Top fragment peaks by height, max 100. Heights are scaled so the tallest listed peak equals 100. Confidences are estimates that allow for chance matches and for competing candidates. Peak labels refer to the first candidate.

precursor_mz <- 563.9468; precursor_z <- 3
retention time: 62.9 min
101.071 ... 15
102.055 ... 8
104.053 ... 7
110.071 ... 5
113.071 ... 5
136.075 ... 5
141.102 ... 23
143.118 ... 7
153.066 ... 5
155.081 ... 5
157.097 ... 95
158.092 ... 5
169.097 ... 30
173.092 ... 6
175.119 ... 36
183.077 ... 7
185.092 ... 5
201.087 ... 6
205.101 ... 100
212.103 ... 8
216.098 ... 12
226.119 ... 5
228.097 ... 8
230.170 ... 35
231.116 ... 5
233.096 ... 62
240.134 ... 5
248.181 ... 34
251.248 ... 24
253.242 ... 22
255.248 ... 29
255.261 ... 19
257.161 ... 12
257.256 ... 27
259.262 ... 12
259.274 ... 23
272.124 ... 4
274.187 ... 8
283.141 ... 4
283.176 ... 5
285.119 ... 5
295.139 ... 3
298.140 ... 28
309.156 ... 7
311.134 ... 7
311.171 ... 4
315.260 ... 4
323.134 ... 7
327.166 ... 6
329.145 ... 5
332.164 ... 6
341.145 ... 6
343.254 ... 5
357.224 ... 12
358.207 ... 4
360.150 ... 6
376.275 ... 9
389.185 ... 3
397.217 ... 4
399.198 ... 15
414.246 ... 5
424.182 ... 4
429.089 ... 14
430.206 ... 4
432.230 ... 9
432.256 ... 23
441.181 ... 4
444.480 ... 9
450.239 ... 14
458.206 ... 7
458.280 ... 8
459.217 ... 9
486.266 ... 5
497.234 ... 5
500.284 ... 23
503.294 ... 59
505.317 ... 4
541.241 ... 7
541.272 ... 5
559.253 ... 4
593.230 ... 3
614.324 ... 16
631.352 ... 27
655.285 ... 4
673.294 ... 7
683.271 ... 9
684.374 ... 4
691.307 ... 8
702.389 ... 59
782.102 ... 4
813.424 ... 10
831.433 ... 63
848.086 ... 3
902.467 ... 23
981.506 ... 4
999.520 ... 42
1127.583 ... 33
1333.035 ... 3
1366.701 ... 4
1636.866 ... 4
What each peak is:
| m/z | ion |
|---|---|
| 175.119 | y1 +R |
| 274.187 | y2 +V |
| 432.256 | y4 +GT |
| 503.294 | y5 +A |
| 631.352 | y6 +Q |
| 702.389 | y7 +A |
| 831.433 | y8 +E |
| 902.467 | y9 +A |
| 999.520 | y10 +P |
| 233.096 | b2 +TM |
| 332.164 | b3 +V |
| 389.185 | b4 +G |
| 691.307 | b7 +STN |
| 158.092 | y1-NH3 |
| 257.161 | y2-NH3 |
| 357.224 | y3-H2O |
| 358.207 | y3-NH3 |
| 414.246 | y4-H2O |
| 486.266 | y5-NH3 |
| 614.324 | y6-NH3 |
| 684.374 | y7-H2O |
| 813.424 | y8-H2O |
| 981.506 | y10-H2O |
| 458.206 | b5-H2O |
| 559.253 | b6-H2O |
| 673.294 | b7-H2O |
| 205.101 | a2 |
| 141.102 | PA-CO internal |
| 157.097 | VG internal |
| 169.097 | PA internal |
| 173.092 | AE-CO internal |
| 183.077 | AE-H2O internal |
| 201.087 | AE internal |
| 212.103 | NP internal |
| 216.098 | TN internal |
| 231.116 | MV internal |
| 272.124 | AEA internal |
| 283.141 | NPA internal |
| 298.140 | PAE internal |
| 311.134 | EAQ-H2O internal |
| 329.145 | EAQ internal |
| 360.150 | GSTN internal |
| 497.234 | PAEAQ internal |
| 101.071 | immonium Q |
| 102.055 | immonium E |
| 104.053 | immonium M |
Leading candidate: TMVGSTNPAEAQAGTVR
Match confidence: 99%
Other candidates: none close
Precursor error: +2.0 ppm
Share of listed intensity explained: 62%
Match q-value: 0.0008
Measured neutral mass: 1688.819 Da
Stretches of unproven order: T1-M2, S5-N7, G14-T15

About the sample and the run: The sample was sourced from Cyprinodon variegatus. Experimental condition: run type: fraction series; material: liver; sex: male; TMT mix: 5 ethinyl estradiol 100 ng/L pools and 5 solvent control (DMSO) pools; time: 7 days exposure. Enzymatic digestion was performed using trypsin. Spectrometer: LTQ Orbitrap Elite.